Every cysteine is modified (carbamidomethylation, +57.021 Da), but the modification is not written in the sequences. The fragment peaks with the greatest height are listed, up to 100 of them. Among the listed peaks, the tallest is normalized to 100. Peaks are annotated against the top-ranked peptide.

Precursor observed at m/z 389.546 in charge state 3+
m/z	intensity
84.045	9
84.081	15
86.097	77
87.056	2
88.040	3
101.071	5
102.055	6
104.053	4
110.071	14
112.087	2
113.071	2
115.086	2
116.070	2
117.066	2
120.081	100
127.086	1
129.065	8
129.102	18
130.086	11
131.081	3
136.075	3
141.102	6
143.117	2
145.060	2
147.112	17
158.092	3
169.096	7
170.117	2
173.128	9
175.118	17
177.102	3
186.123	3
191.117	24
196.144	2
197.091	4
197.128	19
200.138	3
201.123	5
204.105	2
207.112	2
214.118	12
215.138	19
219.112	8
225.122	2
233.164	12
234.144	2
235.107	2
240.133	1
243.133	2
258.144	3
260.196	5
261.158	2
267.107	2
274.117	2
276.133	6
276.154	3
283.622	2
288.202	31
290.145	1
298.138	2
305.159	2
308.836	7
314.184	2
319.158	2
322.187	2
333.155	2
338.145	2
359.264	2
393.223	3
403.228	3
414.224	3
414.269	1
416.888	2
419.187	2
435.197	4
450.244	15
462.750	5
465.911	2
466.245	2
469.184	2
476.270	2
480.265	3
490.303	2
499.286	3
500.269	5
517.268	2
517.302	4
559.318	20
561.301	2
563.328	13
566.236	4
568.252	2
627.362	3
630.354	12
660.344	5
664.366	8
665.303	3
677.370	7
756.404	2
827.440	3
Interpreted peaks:
y1 +K 147.112
y2 +L 260.196
y3 +V 359.264
y4 +M 490.303
y5 +H 627.362
y5++ 314.184
y6 +E 756.404
y7 +A 827.440
y7++ 414.224
y8++ +P 462.750
y8+++ 308.836
b2 +EI 243.133
y1-H2O 129.102
y1-NH3 130.086
b2-H2O 225.122
a1 102.055
a2 215.138
int(PAE) 298.138
int(AEH) 338.145
int(PAEH) 435.197
int(AEHM) 469.184
int(PAEHM) 566.236
int(PAEHMV) 665.303
imm. E-H2O 84.045
imm. K-NH3 84.081
imm. L/I 86.097
imm. M 104.053
imm. H 110.071
Possible identities:
1. EIPAEHMVLK, secure, 99%
Formula: C52H87N13O15S
Share of listed intensity explained: 35%
Bond coverage: 8 of 9
From protein: Protein transport protein Sec31A (SEC31B, A0A671XY19)
Residues: 1097-1106
Measured neutral mass: 1165.616 Da
Residues whose order the peaks leave open: E1-I2
Further peaks fit a co-eluting peptide: VNLGAFR (2+), giving y1 175.118, b2 214.118, y2 322.187, y3 393.223, y4 450.244, y5 563.328, y6 677.370

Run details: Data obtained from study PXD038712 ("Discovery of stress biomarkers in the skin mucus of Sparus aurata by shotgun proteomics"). Sample: Sparus aurata. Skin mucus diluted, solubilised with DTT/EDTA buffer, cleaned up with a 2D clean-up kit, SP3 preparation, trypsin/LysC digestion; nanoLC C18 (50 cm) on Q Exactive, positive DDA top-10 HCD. Recorded for this sample: material: skin mucus; treatment: hypoxia. The peptides come from proteins digested with trypsin. The spectra were recorded on Q Exactive.